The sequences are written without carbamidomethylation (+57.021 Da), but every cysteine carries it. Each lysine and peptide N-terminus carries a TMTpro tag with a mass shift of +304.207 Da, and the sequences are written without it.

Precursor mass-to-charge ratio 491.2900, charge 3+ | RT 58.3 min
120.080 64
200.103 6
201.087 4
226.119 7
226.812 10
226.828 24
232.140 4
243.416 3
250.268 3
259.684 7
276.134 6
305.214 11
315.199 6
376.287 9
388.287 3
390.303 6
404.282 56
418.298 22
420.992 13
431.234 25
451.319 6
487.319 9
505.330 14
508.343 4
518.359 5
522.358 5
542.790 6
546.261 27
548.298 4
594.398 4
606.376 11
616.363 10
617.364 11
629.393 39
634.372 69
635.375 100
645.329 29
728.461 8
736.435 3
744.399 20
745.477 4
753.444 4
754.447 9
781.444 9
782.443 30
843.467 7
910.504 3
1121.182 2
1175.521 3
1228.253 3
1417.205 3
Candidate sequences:
* VPQVVVDAQGR (99%)
Mods: only the fixed ones
Molecular formula: C58[13C]7H111N17[15N]2O19
Intensity explained: 31%
Bond coverage: 7 of 10
Protein match: Cell wall surface anchor family protein (Bd0705, Q6MPY3)
Protein positions: 467-477
Organism: Bdellovibrio bacteriovorus
Residues the ladder does not order: P2-Q3, A8-Q9, G10-R11
Peak labels:
404.282,b1
629.393,b3
645.329,y6
546.261,y5
431.234,y4
744.399,y7
305.214,whole tag
376.287,a1
728.461,b4
843.467,y8
232.140,y2

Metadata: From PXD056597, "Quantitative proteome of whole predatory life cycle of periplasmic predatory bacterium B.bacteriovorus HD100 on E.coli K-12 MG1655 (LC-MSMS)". This one is from Bdellovibrio bacteriovorus HD100. Cleaved with trypsin. Spectrometer: Orbitrap Fusion Lumos.